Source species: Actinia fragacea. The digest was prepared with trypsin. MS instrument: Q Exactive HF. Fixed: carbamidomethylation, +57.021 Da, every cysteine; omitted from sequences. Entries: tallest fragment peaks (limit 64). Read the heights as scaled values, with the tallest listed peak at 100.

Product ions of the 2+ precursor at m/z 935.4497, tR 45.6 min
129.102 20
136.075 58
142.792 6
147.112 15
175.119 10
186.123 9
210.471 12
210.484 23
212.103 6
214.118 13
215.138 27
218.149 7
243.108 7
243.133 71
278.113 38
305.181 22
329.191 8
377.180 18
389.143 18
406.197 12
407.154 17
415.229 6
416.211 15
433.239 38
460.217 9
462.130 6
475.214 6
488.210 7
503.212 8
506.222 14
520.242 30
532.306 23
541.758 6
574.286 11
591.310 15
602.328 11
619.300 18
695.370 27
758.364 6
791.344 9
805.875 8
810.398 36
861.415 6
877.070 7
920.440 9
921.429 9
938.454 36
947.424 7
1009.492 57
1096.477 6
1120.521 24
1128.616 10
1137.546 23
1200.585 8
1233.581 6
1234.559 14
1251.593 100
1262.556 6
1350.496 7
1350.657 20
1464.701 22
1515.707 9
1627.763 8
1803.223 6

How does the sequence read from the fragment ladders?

The precursor is at m/z 935.4497, its charge is 2+, and its neutral mass is 1868.885 Da.

In the y series, reading runs from the C-terminus and begins at water plus a proton (19.018):
y1 147.112: +128.094 = K
y2 218.149: +71.037 = A
y3 305.181: +87.032 = S
y4 433.239: +128.058 = Q
y5 532.306: +99.067 = V
y6 695.370: +163.064 = Y
y7 810.398: +115.028 = D
y8 938.454: +128.056 = Q
y9 1009.492: +71.038 = A
y10 1137.546: +128.054 = Q
y11 1251.593: +114.047 = N
y12 1350.657: +99.064 = V
y13 1464.701: +114.044 = N
y14 1627.763: +163.062 = Y
From the end of the y ladder to the whole peptide (MH+): 242.13 = a gap that fits E + L/I, or K + N (order open)

b ladder, starting at 1.007 for a proton, read from the N-terminus:
b2 243.133: +242.126 = a gap that fits E + L/I, or K + N (order open)
b3 406.197: +163.064 = Y
b4 520.242: +114.045 = N
b5 619.300: +99.058 = V
b7 861.415: +242.115 = a gap that fits E + L/I, or N + Q (order open)

Combined: [242.126]YNVNQAQDYVQSAK. These steps give only the mass of each gap.

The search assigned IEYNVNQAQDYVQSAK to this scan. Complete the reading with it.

Gap 242.126 -> IE (242.127)
The whole peptide comes to 1868.890 Da, against 1868.885 measured.

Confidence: 99%
Peak assignments:
- y11, 1251.593
- b2, 243.133
- immonium Y, 136.075
- y9, 1009.492
- y4, 433.239
- internal YN, 278.113
- y7, 810.398
- y8, 938.454
- b4, 520.242
- y6, 695.370
- a2, 215.138
- y10-17, 1120.521
- y10, 1137.546
- y5, 532.306
- y3, 305.181
- y13, 1464.701
- y1-18, 129.102
- y12, 1350.657
- b5, 619.300
- internal EYN-18, 389.143
- internal YNV, 377.180
- internal EYN, 407.154
- y4-17, 416.211
- y1, 147.112
- a5, 591.310
- y11-17, 1234.559
- internal EYNV, 506.222
- internal NV, 214.118
- b3, 406.197
- internal NV-28, 186.123
- y8-17, 921.429
- y8-18, 920.440
- y14, 1627.763
- b4-17, 503.212
- y14-17^2, 805.875
- internal NQ, 243.108
- y2, 218.149
- b7, 861.415
- y11-18, 1233.581
- y4-18, 415.229